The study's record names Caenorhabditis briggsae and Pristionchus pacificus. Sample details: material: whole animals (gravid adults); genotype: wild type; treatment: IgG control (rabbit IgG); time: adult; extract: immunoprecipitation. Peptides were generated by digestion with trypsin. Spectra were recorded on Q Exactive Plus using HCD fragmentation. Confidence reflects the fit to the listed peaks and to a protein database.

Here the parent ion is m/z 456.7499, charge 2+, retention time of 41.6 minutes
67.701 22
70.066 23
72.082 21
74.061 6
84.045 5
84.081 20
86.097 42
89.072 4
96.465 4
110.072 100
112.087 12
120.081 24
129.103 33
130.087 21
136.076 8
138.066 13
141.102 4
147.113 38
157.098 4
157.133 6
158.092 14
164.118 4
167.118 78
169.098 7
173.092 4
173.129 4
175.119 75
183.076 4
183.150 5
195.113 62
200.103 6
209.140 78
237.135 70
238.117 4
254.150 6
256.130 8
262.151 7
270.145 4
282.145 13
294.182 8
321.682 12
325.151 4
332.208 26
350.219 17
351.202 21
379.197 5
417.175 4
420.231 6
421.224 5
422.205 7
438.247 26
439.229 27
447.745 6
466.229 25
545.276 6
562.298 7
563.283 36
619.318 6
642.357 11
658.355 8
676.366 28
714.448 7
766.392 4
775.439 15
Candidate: HVLPN[+0.9840]GFK
Probability correct: 99%
Calculated mass: 911.4865 Da
Error: -1.4 ppm
Matched intensity: 58%
Cleavages seen: 7 of 7
From protein: 60S ribosomal protein L32 (rpl-32, A6YMU9)
Organism: Pristionchus pacificus
Observed mass: 911.485 Da
Stretches of unproven order: none
Peak labels: y1 = 147.113, y2 = 294.182, y3 = 351.202, y4 = 466.229, y5 = 563.283, y5 2+ = 282.145, y6 = 676.366, y7 = 775.439, b2 = 237.135, b3 = 350.219, b5 = 562.298, b6 = 619.318, b7 = 766.392, y1-H2O = 129.103, y1-NH3 = 130.087, b3-H2O = 332.208, b5-NH3 = 545.276, a2 = 209.140, parent-H2O 2+ = 447.745, int PN[+0.9840]GF = 417.175, imm(P) = 70.066, imm(V) = 72.082, imm(K-NH3) = 84.081, imm(L/I) = 86.097, imm(H) = 110.072, imm(F) = 120.081